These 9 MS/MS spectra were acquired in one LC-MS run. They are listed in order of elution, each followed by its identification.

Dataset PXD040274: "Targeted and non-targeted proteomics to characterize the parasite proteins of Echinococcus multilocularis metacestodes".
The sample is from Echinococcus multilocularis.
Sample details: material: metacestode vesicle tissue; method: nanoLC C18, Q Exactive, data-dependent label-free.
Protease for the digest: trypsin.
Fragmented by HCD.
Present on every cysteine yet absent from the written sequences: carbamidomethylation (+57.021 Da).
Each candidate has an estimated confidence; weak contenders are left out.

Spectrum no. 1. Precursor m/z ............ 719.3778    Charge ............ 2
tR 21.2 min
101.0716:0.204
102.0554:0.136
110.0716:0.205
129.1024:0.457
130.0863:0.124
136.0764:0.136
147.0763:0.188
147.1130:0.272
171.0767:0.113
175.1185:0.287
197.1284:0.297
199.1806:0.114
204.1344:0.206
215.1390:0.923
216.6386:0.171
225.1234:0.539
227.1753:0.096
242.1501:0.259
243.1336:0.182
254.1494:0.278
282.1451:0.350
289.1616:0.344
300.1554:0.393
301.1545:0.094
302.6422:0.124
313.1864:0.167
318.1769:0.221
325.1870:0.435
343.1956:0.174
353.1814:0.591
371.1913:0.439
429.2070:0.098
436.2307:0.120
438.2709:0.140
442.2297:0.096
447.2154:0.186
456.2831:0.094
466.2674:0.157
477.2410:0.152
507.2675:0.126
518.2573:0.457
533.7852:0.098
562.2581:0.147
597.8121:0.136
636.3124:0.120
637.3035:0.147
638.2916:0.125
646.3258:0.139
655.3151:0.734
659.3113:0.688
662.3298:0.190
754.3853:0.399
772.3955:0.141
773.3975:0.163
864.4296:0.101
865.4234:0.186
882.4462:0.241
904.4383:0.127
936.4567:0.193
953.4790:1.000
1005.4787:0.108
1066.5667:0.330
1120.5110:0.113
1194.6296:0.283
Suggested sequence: ELGAIAQVHAENGK as its M+1 isotope
Est. probability: 99%
Formula: C61H101N19O21
Cleavages seen: 12 of 13
Source protein: dihydropyrimidinase (EmuJ_000953400, A0A068YBB3)
Fragment matches: 147.11 (y1) | 204.13 (y2) | 318.18 (y3) | 447.22 (y4) | 518.26 (y5) | 655.32 (y6) | 754.39 (y7) | 882.45 (y8) | 953.48 (y9) | 477.24 (y9++) | 1066.57 (y10) | 533.79 (y10++) | 1194.63 (y12) | 597.81 (y12++) | 243.13 (b2) | 300.16 (b3) | 371.19 (b4) | 129.10 (y1-H2O) | 130.09 (y1-NH3) | 301.15 (y3-NH3) | 429.21 (y4-H2O) | 637.30 (y6-H2O) | 638.29 (y6-NH3) | 864.43 (y8-H2O) | 865.42 (y8-NH3) | 936.46 (y9-NH3) | 225.12 (b2-H2O) | 282.15 (b3-H2O) | 353.18 (b4-H2O) | 466.27 (b5-H2O) | 102.06 (a1) | 215.14 (a2) | 343.20 (a4) | 242.15 (int LGA) | 313.19 (int IAQ) | 436.23 (int AQVH) | 101.07 (Q immonium) | 110.07 (H immonium)

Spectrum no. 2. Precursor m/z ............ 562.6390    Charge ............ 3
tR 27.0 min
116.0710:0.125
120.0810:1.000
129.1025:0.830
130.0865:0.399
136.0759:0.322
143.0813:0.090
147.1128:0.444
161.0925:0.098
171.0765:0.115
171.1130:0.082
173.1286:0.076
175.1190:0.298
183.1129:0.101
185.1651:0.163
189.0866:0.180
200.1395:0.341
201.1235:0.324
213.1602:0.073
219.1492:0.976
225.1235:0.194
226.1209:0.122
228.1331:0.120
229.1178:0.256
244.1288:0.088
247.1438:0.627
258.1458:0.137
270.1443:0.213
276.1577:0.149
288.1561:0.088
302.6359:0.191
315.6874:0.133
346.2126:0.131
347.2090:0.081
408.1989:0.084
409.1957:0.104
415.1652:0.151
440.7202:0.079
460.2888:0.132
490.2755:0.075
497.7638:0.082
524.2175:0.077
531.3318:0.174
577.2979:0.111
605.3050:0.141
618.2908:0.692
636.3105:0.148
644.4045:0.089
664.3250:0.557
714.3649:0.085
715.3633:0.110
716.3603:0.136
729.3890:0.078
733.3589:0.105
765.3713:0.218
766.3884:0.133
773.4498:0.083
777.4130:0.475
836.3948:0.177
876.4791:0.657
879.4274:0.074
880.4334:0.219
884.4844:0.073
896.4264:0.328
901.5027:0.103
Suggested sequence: NLANQDKQEIAALTR as its M+1 isotope
Est. probability: 90%
Formula: C70H121N23O25
Cleavages seen: 7 of 14
Source protein: Dynactin subunit 1 (EmuJ_001179500, A0A068XU45)
Fragment matches: 175.12 (y1) | 460.29 (y4) | 531.33 (y5) | 644.40 (y6) | 773.45 (y7) | 901.50 (y8) | 729.39 (y13++) | 228.13 (b2) | 884.48 (y8-NH3) | 777.41 (y14-NH3++) | 766.39 (b7-H2O) | 200.14 (a2)

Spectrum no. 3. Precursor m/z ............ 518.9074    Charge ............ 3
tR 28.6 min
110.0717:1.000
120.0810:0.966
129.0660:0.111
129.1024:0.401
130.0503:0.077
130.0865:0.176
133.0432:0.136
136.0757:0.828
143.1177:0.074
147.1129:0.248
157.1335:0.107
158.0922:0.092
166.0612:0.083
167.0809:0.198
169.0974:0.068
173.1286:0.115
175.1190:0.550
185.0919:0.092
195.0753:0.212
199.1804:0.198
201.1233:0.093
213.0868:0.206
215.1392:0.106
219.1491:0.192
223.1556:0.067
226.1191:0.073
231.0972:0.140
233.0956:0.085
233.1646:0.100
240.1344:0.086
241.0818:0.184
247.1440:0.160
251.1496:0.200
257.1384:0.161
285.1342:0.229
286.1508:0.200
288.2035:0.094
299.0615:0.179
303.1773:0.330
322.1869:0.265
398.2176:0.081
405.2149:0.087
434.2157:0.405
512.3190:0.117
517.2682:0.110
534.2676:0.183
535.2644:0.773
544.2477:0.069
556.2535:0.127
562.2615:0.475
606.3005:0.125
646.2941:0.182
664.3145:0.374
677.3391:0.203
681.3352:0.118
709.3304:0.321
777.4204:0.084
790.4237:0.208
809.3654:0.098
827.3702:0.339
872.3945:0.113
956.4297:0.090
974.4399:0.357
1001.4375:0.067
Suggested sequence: EEALHFYETMQR as its M+1 isotope
Est. probability: 99%
Formula: C68H100N18O22S
Cleavages seen: 8 of 11
Source protein: Pyruvate dehydrogenase E1 component subunit alpha (A0A068Y8I5)
Fragment matches: 175.12 (y1) | 303.18 (y2) | 434.22 (y3) | 535.26 (y4) | 664.31 (y5) | 827.37 (y6) | 974.44 (y7) | 556.25 (y8++) | 158.09 (y1-NH3) | 286.15 (y2-NH3) | 646.29 (y5-H2O) | 809.37 (y6-H2O) | 956.43 (y7-H2O) | 241.08 (b2-H2O) | 562.26 (b5-H2O) | 709.33 (b6-H2O) | 872.39 (b7-H2O) | 1001.44 (b8-H2O) | 231.10 (a2) | 223.16 (int LH-CO) | 233.10 (int TM) | 251.15 (int LH) | 257.14 (int HF-CO) | 285.13 (int HF) | 322.19 (int ALH) | 398.22 (int LHF) | 110.07 (H immonium) | 120.08 (F immonium) | 136.08 (Y immonium)

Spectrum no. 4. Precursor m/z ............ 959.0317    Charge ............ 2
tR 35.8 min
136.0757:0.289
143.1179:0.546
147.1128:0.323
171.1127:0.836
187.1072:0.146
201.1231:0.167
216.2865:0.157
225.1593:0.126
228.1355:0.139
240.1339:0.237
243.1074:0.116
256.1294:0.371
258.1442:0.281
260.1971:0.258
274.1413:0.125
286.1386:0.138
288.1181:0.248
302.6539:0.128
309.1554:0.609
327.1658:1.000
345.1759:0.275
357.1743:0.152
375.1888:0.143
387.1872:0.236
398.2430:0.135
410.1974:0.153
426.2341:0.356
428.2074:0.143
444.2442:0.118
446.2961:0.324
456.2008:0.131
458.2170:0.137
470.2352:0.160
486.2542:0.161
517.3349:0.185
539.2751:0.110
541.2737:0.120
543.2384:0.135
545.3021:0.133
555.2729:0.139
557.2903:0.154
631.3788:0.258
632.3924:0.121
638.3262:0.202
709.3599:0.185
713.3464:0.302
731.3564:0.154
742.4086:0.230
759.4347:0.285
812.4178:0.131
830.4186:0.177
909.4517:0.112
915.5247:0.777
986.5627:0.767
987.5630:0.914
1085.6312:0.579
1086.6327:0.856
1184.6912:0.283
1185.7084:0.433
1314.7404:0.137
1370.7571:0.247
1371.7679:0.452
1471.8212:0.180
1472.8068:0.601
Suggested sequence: AVSSVTGEVVAGVQNASVIK as its M+2 isotope
Est. probability: 99%
Formula: C82H143N23O29
Cleavages seen: 15 of 19
Source protein: Huntingtin interacting protein 1 (EmuJ_000728100, A0A068Y8Z2)
Fragment matches: 147.11 (y1) | 260.20 (y2) | 446.30 (y4) | 517.33 (y5) | 631.38 (y6) | 759.43 (y7) | 915.52 (y9) | 986.56 (y10) | 1085.63 (y11) | 1184.69 (y12) | 1370.76 (y14) | 1471.82 (y15) | 171.11 (b2) | 258.14 (b3) | 345.18 (b4) | 444.24 (b5) | 731.36 (b8) | 830.42 (b9) | 742.41 (y7-NH3) | 240.13 (b3-H2O) | 327.17 (b4-H2O) | 426.23 (b5-H2O) | 713.35 (b8-H2O) | 812.42 (b9-H2O) | 143.12 (a2) | 187.11 (int VS) | 201.12 (int VT) | 228.14 (int VQ) | 243.11 (int QN) | 256.13 (int VSS-H2O) | 274.14 (int VSS) | 286.14 (int GEV) | 288.12 (int TGE) | 375.19 (int SSVT) | 387.19 (int VTGE) | 987.56 (y10 isotope) | 1086.63 (y11 isotope) | 1371.77 (y14 isotope)

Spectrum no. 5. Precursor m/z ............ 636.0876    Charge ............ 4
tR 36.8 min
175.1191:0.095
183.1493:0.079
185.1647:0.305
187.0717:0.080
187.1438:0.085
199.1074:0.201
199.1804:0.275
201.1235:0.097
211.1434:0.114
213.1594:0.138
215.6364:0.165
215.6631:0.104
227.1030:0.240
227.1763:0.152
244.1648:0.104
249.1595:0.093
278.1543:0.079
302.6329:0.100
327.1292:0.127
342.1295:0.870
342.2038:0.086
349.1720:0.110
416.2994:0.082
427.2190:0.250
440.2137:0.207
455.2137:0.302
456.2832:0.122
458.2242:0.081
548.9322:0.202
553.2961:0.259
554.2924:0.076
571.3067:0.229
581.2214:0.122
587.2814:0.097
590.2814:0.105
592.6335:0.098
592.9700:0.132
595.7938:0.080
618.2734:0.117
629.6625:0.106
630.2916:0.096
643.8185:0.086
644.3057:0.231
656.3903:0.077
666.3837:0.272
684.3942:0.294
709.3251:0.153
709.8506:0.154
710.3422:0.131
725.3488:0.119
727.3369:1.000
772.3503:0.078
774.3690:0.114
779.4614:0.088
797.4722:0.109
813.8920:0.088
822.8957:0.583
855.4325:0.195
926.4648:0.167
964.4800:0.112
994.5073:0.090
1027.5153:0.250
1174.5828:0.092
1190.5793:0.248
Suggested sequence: LLDAGTLLVPEDIYTAKPGSHSDK as its M+1 isotope
Est. probability: 99%
Formula: C113H182N28O38
Cleavages seen: 15 of 23
Source protein: Fimbrin (EmuJ_000786800, A0A068Y664)
Fragment matches: 349.17 (y3) | 630.29 (y6) | 727.34 (y7) | 855.43 (y8) | 926.46 (y9) | 1027.52 (y10) | 1190.58 (y11) | 595.79 (y11++) | 709.85 (y13++) | 774.37 (y14++) | 822.90 (y15++) | 548.93 (y15+++) | 227.18 (b2) | 342.20 (b3) | 571.31 (b6) | 684.39 (b7) | 797.47 (b8) | 709.33 (y7-H2O) | 587.28 (y11-NH3++) | 643.82 (y12-NH3++) | 813.89 (y15-H2O++) | 553.30 (b6-H2O) | 666.38 (b7-H2O) | 779.46 (b8-H2O) | 199.18 (a2) | 185.16 (int LV-CO) | 187.07 (int DA) | 199.11 (int PE-CO) | 213.16 (int LV) | 227.10 (int PE) | 342.13 (int PED) | 455.21 (int PEDI) | 618.27 (int PEDIY)

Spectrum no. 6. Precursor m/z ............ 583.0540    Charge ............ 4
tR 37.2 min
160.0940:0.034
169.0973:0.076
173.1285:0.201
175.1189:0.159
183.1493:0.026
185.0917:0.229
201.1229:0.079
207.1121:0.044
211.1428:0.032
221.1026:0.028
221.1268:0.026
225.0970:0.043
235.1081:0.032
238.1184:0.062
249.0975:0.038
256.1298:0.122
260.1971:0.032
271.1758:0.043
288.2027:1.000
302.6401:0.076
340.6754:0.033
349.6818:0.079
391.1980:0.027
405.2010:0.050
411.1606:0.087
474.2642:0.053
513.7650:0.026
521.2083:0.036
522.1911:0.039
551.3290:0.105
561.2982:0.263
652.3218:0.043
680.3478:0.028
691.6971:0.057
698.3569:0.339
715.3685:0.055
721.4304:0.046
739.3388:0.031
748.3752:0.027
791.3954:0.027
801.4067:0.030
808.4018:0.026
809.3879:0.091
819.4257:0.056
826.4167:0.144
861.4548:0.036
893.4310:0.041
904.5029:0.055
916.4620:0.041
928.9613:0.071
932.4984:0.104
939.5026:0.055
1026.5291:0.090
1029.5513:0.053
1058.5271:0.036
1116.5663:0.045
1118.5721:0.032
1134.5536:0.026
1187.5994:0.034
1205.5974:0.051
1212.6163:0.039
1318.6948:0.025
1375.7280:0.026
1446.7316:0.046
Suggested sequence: SPAYMRPLSIWSIQHSADLR as its M+1 isotope
Est. probability: 98%
Formula: C104H162N30O29S
Cleavages seen: 12 of 19
Source protein: Non lysosomal glucosylceramidase (EmuJ_000876700, A0A068YFZ6)
Fragment matches: 175.12 (y1) | 288.20 (y2) | 474.26 (y4) | 561.30 (y5) | 698.36 (y6) | 349.68 (y6++) | 826.42 (y7) | 939.50 (y8) | 1026.53 (y9) | 513.77 (y9++) | 1212.62 (y10) | 691.70 (y17+++) | 715.37 (y18+++) | 185.09 (b2) | 256.13 (b3) | 916.46 (b8) | 1116.57 (b10) | 271.18 (y2-NH3) | 680.35 (y6-H2O) | 340.68 (y6-H2O++) | 808.40 (y7-H2O) | 809.39 (y7-NH3) | 405.20 (y7-NH3++) | 238.12 (b3-H2O) | 169.10 (int PA) | 173.13 (int LS-CO) | 183.15 (int PL-CO) | 201.12 (int LS) | 207.11 (int AY-CO) | 211.14 (int PL) | 225.10 (int HS) | 235.11 (int AY) | 411.16 (int HSAD)

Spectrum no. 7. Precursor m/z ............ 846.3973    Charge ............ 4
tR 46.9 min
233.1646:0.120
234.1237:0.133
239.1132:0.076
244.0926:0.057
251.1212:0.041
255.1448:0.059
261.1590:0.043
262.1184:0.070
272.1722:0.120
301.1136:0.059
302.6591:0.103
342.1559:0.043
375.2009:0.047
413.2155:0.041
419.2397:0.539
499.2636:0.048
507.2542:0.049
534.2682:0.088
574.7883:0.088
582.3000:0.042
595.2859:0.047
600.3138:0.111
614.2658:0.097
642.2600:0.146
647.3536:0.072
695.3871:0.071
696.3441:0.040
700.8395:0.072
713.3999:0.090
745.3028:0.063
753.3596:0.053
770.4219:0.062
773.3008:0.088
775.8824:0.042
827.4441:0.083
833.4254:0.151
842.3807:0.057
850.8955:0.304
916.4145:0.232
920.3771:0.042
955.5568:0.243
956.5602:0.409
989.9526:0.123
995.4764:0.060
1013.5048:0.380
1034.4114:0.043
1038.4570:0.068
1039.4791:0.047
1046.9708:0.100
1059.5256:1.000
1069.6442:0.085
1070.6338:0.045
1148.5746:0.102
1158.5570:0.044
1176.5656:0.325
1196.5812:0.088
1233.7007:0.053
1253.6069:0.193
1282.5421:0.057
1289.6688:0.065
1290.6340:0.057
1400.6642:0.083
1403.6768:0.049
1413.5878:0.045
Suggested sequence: FITHTLGGEGYLNFMGNEFGHPEWLDFPR as its M+1 isotope
Est. probability: 95%
Formula: C158H217N39O43S
Cleavages seen: 21 of 28
Source protein: 1,4-alpha-glucan branching enzyme (EmuJ_000239850, A0A087W1Q2)
Fragment matches: 272.17 (y2) | 419.24 (y3) | 534.27 (y4) | 647.35 (y5) | 833.43 (y6) | 1059.53 (y8) | 1196.58 (y9) | 1253.61 (y10) | 1400.66 (y11) | 700.84 (y11++) | 850.90 (y14++) | 916.41 (y15++) | 989.95 (y16++) | 1046.97 (y17++) | 261.16 (b2) | 499.26 (b4) | 600.31 (b5) | 713.40 (b6) | 770.42 (b7) | 827.44 (b8) | 1013.50 (b10) | 507.25 (b10++) | 1176.57 (b11) | 1289.67 (b12) | 1403.68 (b13) | 775.88 (b14++) | 255.14 (y2-NH3) | 842.38 (y14-NH3++) | 1038.46 (y17-NH3++) | 582.30 (b5-H2O) | 695.39 (b6-H2O) | 1158.56 (b11-H2O) | 233.16 (a2) | 1148.57 (a11) | 234.12 (int NF-CO) | 239.11 (int TH) | 244.09 (int NE) | 262.12 (int NF) | 301.11 (int GNE) | 342.16 (int FGH) | 375.20 (int LNF)

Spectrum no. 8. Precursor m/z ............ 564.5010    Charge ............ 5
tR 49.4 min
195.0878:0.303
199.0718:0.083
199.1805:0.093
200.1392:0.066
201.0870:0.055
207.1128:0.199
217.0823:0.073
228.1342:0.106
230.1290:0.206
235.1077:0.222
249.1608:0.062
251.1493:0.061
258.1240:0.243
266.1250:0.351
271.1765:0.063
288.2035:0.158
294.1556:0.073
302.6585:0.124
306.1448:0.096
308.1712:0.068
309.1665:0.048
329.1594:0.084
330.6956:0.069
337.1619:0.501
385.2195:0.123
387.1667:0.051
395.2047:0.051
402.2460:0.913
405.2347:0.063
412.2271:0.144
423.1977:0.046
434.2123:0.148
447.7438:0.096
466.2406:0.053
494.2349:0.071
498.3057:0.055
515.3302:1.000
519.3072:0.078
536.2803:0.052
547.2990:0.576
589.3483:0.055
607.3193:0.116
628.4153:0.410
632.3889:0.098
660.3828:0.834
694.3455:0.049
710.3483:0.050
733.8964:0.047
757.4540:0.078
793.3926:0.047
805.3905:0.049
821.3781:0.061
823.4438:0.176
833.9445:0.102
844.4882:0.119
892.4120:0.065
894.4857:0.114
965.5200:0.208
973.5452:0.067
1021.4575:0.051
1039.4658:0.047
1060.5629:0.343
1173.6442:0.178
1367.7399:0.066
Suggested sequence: GHAAPILYAAWAEVGHLSESELLNLR as its M+1 isotope
Est. probability: 99%
Formula: C128H197N35O37
Cleavages seen: 20 of 25
Fragment matches: 288.20 (y2) | 402.25 (y3) | 515.33 (y4) | 628.42 (y5) | 757.45 (y6) | 844.49 (y7) | 1060.56 (y9) | 1173.64 (y10) | 1367.74 (y12) | 733.90 (y13++) | 833.94 (y15++) | 195.09 (b2) | 266.13 (b3) | 337.16 (b4) | 434.21 (b5) | 547.30 (b6) | 660.38 (b7) | 330.70 (b7++) | 823.44 (b8) | 412.23 (b8++) | 894.49 (b9) | 447.74 (b9++) | 965.52 (b10) | 271.18 (y2-NH3) | 385.22 (y3-NH3) | 498.31 (y4-NH3) | 309.17 (a4) | 519.31 (a6) | 632.39 (a7) | 199.07 (int SE-H2O) | 200.14 (int LN-CO) | 201.09 (int AE) | 207.11 (int YA-CO) | 217.08 (int SE) | 228.13 (int LN) | 230.13 (int AW-CO) | 235.11 (int YA) | 251.15 (int HL) | 258.12 (int AW) | 294.16 (int VGH) | 306.14 (int YAA) | 308.17 (int GHL) | 329.16 (int AAW) | 387.17 (int WAE) | 395.20 (int GHLS) | 423.20 (int EVGH)

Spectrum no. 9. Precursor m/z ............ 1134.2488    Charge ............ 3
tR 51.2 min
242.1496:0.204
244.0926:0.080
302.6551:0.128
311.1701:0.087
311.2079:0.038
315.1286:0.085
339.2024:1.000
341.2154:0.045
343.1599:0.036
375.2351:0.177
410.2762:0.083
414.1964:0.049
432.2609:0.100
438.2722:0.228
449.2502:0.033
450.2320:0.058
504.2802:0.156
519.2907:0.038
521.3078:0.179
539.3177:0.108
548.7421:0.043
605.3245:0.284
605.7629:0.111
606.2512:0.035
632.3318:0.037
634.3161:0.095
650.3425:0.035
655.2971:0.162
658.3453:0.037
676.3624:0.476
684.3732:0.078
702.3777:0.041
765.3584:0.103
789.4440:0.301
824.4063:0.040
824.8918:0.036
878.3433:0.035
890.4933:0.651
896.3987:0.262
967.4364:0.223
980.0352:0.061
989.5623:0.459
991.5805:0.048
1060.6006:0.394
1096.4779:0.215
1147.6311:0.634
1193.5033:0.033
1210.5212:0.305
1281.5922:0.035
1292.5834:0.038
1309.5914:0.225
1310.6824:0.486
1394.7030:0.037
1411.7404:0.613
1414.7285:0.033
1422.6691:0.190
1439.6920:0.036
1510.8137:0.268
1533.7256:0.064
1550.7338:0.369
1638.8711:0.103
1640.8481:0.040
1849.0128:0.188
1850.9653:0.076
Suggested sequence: KGFVSDMMAENVLQPLQVTYSAVTLATETVR as its M+2 isotope
Est. probability: 99%
Formula: C149H244N38O48S2
Cleavages seen: 25 of 30
Source protein: T-complex protein 1 subunit delta (EmuJ_000909400, A0A068YGI4)
Fragment matches: 375.24 (y3) | 504.28 (y4) | 605.32 (y5) | 676.36 (y6) | 789.44 (y7) | 890.49 (y8) | 989.56 (y9) | 1060.60 (y10) | 1147.63 (y11) | 1310.68 (y12) | 1411.74 (y13) | 1510.81 (y14) | 1638.87 (y15) | 1849.01 (y17) | 432.26 (b4) | 519.29 (b5) | 634.32 (b6) | 765.36 (b7) | 896.40 (b8) | 967.44 (b9) | 1096.48 (b10) | 548.74 (b10++) | 1210.52 (b11) | 605.76 (b11++) | 1309.59 (b12) | 655.30 (b12++) | 1422.67 (b13) | 1550.73 (b14) | 824.41 (b15++) | 658.35 (y6-H2O) | 1394.70 (y13-NH3) | 980.04 (y18-H2O++) | 1193.50 (b11-NH3) | 1281.59 (a12) | 242.15 (int LQ) | 244.09 (int EN) | 315.13 (int AEN) | 339.20 (int LQP) | 341.22 (int VLQ) | 343.16 (int ENV) | 414.20 (int AENV) | 438.27 (int VLQP) | 539.32 (int PLQVT) | 702.38 (int PLQVTY)